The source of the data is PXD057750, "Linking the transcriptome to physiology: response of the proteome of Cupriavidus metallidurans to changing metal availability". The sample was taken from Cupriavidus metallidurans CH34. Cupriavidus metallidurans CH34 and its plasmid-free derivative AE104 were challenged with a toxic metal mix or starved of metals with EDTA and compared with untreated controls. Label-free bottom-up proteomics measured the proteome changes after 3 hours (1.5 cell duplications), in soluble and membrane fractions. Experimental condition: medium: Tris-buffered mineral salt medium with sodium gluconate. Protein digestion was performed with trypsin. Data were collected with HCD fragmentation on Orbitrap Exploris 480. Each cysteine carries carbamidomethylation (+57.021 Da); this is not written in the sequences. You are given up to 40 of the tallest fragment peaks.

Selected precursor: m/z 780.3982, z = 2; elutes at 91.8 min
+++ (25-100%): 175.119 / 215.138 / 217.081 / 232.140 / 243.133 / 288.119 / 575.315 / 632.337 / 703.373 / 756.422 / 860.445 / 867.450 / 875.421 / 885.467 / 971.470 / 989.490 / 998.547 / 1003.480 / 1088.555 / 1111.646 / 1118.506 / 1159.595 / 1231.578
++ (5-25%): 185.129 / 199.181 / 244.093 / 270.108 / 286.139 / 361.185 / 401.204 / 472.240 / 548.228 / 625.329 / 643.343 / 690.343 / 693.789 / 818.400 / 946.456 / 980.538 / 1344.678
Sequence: TDALAVEGLDSAIER
P(correct): 0.99
Monoisotopic mass: 1558.7839 Da
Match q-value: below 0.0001
Taxon: Cupriavidus metallidurans
Neutral mass: 1558.782 Da
Stretches of unproven order: T1-D2, G8-L9, S11-E14
Peaks accounted for:
* 288.119 = b3
* 989.490 = y9
* 860.445 = y8
* 1088.555 = y10
* 1159.595 = y11
* 217.081 = b2
* 175.119 = y1
* 575.315 = y5
* 971.470 = y9-H2O
* 472.240 = b5
* 690.343 = y6
* 401.204 = b4
* 270.108 = b3-H2O
* 286.139 = int(VEG)